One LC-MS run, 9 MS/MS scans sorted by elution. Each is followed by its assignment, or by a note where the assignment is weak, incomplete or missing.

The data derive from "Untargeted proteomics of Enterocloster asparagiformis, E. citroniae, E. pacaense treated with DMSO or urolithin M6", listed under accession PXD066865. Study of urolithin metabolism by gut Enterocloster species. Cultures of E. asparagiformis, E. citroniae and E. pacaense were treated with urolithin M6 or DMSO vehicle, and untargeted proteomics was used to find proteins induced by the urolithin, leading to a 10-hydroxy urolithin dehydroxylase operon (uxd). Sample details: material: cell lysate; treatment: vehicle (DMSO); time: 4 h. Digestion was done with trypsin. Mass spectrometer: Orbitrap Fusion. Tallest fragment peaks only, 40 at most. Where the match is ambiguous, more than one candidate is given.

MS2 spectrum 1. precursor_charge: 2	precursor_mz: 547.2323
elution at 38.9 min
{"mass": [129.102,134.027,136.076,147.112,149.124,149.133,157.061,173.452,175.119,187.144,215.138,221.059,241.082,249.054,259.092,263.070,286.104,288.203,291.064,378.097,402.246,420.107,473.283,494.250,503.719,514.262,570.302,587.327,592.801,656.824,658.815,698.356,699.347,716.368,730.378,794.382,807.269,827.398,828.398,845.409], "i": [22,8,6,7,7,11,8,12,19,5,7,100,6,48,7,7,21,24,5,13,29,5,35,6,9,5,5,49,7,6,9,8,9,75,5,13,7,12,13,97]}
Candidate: SC[+58.0055]EENANLR [90%]
Protein: Hemerythrin HHE cation binding domain protein (CLOSTASPAR_03859, C0D3L8)
Location: 35-43
Species: [Clostridium] asparagiforme
Fragment annotation: y1 = 175.119, a2 = 221.059, int EE-H2O = 241.082, b2 = 249.054, int EE = 259.092, int C[+58.0055]E-CO = 263.070, y2 = 288.203, int C[+58.0055]E = 291.064, b3 = 378.097, y3 = 402.246, int C[+58.0055]EE = 420.107, y4 = 473.283, y8^2+ = 503.719, y5-NH3 = 570.302, y5 = 587.327, y6-H2O = 698.356, y6-NH3 = 699.347, y6 = 716.368, y7-H2O = 827.398, y7 = 845.409

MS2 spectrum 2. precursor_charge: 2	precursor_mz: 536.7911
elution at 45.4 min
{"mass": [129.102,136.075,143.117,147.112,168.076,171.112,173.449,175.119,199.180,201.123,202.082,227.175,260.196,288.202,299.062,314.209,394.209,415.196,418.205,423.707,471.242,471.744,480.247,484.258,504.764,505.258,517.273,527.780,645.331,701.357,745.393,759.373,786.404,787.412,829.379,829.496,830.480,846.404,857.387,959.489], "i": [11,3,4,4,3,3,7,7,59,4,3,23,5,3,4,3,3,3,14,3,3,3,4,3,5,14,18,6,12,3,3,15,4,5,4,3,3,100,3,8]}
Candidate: LLSNQVNER [99%]
Monoisotopic mass: 1071.5673 Da
Error: +0.3 ppm
Residues the ladder does not order: N7-E8
Fragment annotation: y1 = 175.119, a2 = 199.180, int LS = 201.123, int SN = 202.082, b2 = 227.175, b3 = 314.209, y7-NH3^2+ = 415.196, y3 = 418.205, y7^2+ = 423.707, y8-H2O^2+ = 471.242, y8-H2O^2+ M+1 = 471.744, y8^2+ = 480.247, y4 = 517.273, precursor-H2O^2+ = 527.780, y5 = 645.331, y6 = 759.373, y7-NH3 = 829.379, y7 = 846.404, y8 = 959.489

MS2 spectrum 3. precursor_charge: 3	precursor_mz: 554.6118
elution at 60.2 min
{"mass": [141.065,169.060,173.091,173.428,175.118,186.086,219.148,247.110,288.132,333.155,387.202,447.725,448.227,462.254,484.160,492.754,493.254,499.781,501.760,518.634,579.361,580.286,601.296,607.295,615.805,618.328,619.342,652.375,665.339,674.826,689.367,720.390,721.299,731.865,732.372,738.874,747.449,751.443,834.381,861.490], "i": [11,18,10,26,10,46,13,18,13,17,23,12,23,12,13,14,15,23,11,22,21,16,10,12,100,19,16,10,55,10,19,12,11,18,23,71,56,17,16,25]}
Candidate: ANFVAC[+58.0055]HNPAYIRK [90%]
Protein: Pyruvate synthase (nifJ, C0D1Y1)
Location: 18-31
Species: [Clostridium] asparagiforme
Fragment annotation: b2-NH3 = 169.060, b2 = 186.086, b3 = 333.155, int AC[+58.0055]HN = 484.160, y8^2+ = 499.781, y4 = 579.361, y9^2+ = 580.286, y10-NH3^2+ = 607.295, y10^2+ = 615.805, y11^2+ = 665.339, y12^2+ = 738.874, y6 = 747.449, y7 = 861.490

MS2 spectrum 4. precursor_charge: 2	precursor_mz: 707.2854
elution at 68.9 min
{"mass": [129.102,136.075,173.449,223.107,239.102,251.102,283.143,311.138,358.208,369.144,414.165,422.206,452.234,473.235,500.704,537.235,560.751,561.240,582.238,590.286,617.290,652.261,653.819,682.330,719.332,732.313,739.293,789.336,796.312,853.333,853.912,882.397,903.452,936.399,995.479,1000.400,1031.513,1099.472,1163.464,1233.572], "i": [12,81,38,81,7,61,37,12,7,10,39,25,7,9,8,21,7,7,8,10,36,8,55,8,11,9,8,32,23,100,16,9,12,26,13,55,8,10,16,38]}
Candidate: SYYFGGSDDGAM[Oxidation]K [99%]
Monoisotopic mass: 1412.5554 Da
Error: +0.6 ppm
Residues the ladder does not order: S1-Y2, G10-K13
Fragment annotation: y1-H2O = 129.102, Imm-Y = 136.075, a2 = 223.107, b2 = 251.102, int YF-CO = 283.143, int YF = 311.138, y4-CH4SO = 358.208, b3 = 414.165, y4 = 422.206, y5-CH4SO = 473.235, y10^2+ = 500.704, y5 = 537.235, b4 = 561.240, y11^2+ = 582.238, y6 = 652.261, y8-CH4SO = 732.313, y7 = 739.293, y9-CH4SO = 789.336, y8 = 796.312, y9 = 853.333, y10-CH4SO = 936.399, y10 = 1000.400, y11-CH4SO = 1099.472, y11 = 1163.464

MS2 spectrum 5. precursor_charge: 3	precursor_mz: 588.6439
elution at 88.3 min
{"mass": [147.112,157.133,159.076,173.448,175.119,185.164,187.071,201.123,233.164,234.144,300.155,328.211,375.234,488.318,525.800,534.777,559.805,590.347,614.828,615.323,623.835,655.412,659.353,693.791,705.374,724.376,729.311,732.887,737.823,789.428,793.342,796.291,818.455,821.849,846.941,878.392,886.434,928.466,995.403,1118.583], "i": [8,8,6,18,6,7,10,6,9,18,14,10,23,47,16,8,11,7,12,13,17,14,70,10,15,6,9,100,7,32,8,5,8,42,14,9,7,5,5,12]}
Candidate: ADIFAQGDKIDATAISK [99%]
Monoisotopic mass: 1762.9101 Da
Error: -0.1 ppm
Protein: Large ribosomal subunit protein uL3 (rplC, C0CVI6)
Location: 99-115
Species: [Clostridium] asparagiforme
Residues the ladder does not order: G7-K9, A12-I15
Fragment annotation: y1 = 147.112, a2 = 159.076, b2 = 187.071, y4-NH3^2+ = 201.123, y2 = 234.144, b3 = 300.155, y11^2+ = 559.805, y6 = 590.347, y12-H2O^2+ = 614.828, y12-NH3^2+ = 615.323, y12^2+ = 623.835, y13^2+ = 659.353, y7 = 705.374, y14-NH3^2+ = 724.376, y14^2+ = 732.887, y15^2+ = 789.428, y8 = 818.455, y16^2+ = 846.941

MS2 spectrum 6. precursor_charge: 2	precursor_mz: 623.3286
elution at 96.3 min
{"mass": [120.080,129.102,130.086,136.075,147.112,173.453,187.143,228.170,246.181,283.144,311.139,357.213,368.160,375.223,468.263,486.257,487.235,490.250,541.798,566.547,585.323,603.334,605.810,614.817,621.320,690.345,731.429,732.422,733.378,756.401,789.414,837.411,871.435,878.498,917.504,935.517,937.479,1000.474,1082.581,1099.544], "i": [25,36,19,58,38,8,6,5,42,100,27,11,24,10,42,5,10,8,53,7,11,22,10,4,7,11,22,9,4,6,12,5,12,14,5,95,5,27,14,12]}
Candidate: YFGFKLDEVK [99%]
Monoisotopic mass: 1244.6441 Da
Error: -1.2 ppm
Protein: Uronate isomerase (uxaC, C0D8N1)
Location: 462-471
Species: [Clostridium] asparagiforme
Residues the ladder does not order: none
Fragment annotation: Imm-F = 120.080, y1-H2O = 129.102, y1-NH3 = 130.086, Imm-Y = 136.075, y1 = 147.112, y2-H2O = 228.170, y2 = 246.181, a2 = 283.144, b2 = 311.139, y3-H2O = 357.213, b3 = 368.160, y3 = 375.223, y8^2+ = 468.263, int KLDE = 486.257, y4 = 490.250, y9^2+ = 541.798, y5-H2O = 585.323, y5 = 603.334, precursor-NH3^2+ = 614.817, y6 = 731.429, b6 = 756.401, b7 = 871.435, y7 = 878.498, y8-H2O = 917.504, y8 = 935.517, b8 = 1000.474, y9 = 1082.581, b9 = 1099.544

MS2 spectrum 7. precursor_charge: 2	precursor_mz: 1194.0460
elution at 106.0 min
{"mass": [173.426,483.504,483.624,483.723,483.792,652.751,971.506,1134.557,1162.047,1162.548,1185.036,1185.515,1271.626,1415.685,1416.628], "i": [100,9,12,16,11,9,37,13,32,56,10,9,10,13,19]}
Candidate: AGFSSIM[Oxidation]FDGSHYPIEENIEK [60%]; alternatively other [40%]
Fragment annotation: y8 = 971.506, y9 = 1134.557, precursor-CH4SO^2+ = 1162.047, precursor-CH4SO^2+ M+1 = 1162.548, precursor-H2O^2+ = 1185.036, precursor-NH3^2+ = 1185.515, y10 = 1271.626, y12 = 1415.685

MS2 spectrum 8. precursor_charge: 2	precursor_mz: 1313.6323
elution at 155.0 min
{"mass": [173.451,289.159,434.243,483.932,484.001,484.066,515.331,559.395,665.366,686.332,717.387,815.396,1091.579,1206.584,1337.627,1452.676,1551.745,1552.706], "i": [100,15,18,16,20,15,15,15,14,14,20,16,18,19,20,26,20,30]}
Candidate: GYAGLLEEEIVDMDSTSVSDIINR [90%]
Monoisotopic mass: 2625.2480 Da
Error: +0.8 ppm
Protein: ATP-dependent 6-phosphofructokinase (pfkA, C0D2T2)
Location: 44-67
Species: [Clostridium] asparagiforme
Residues the ladder does not order: G1-I10, S15-V18, S19-D20, N23-R24
Fragment annotation: y2 = 289.159, y4 = 515.331, y6 = 717.387, b8-H2O = 815.396, y10 = 1091.579, y11 = 1206.584, y12 = 1337.627, y13 = 1452.676, y14 = 1551.745

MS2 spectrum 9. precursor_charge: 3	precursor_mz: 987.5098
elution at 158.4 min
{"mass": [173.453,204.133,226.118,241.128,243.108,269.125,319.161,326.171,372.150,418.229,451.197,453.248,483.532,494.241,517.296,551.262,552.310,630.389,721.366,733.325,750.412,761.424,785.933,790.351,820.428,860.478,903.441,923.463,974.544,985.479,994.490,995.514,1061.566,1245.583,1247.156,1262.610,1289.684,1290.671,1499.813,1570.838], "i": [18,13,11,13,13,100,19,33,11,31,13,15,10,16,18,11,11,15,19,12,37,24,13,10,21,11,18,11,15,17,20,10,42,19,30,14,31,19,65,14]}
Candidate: QAPGNPQGGIVNQEAPIDISNVMLVVDGK [90%]
Monoisotopic mass: 2959.5073 Da
Error: +0.1 ppm
Residues the ladder does not order: Q1-N5, P6-E14, P16-I17, D18-I19, G28-K29
Fragment annotation: y2 = 204.133, int PQ = 226.118, int NQ = 243.108, int PGN = 269.125, y3 = 319.161, int PID = 326.171, int NQE = 372.150, y4 = 418.229, b5-NH3 = 451.197, int PQGGI = 453.248, y5 = 517.296, int PGNPQG = 551.262, y6 = 630.389, b8-NH3 = 733.325, y14^2+ = 750.412, y7 = 761.424, y15^2+ = 785.933, b9-NH3 = 790.351, y8 = 860.478, b10-NH3 = 903.441, y9 = 974.544, y10 = 1061.566, y24^2+ = 1247.156, y12 = 1289.684, y14 = 1499.813, y15 = 1570.838